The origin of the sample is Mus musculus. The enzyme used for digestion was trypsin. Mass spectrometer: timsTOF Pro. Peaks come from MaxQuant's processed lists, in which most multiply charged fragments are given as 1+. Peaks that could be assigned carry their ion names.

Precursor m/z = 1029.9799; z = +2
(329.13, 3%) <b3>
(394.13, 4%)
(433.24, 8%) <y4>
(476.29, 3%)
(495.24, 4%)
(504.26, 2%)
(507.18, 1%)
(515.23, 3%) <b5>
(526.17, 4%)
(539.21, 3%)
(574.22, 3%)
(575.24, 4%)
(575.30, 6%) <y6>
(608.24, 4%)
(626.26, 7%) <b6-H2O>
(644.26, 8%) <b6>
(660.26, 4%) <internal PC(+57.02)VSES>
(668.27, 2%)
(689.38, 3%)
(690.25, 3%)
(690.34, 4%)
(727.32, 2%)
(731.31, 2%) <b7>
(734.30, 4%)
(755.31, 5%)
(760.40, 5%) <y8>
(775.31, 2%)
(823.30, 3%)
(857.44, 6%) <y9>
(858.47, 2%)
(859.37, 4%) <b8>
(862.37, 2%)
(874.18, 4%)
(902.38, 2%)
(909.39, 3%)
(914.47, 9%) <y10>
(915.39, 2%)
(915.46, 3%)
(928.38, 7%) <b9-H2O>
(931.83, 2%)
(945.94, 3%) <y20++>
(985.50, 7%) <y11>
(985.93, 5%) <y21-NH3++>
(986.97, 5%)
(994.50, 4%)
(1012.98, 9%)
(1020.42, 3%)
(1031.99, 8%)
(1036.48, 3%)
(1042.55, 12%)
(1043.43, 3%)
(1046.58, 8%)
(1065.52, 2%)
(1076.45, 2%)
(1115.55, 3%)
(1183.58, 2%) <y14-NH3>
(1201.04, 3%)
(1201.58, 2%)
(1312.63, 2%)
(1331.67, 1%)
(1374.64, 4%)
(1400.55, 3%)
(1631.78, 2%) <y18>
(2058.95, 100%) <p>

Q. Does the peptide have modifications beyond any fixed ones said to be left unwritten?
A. Yes - carbamidomethylation on C3.

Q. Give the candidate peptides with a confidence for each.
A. APC(+57.02)VSESQSAGAGPANAATQGK, probability 0.99

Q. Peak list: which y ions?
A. y4, y6, y8, y9, y10, y11, y18 and y20.

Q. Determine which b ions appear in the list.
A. b3, b5, b6, b7 and b8.

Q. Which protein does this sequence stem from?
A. PALM2-AKAP2 fusion protein (Pakap, O54931), residues 610 to 631.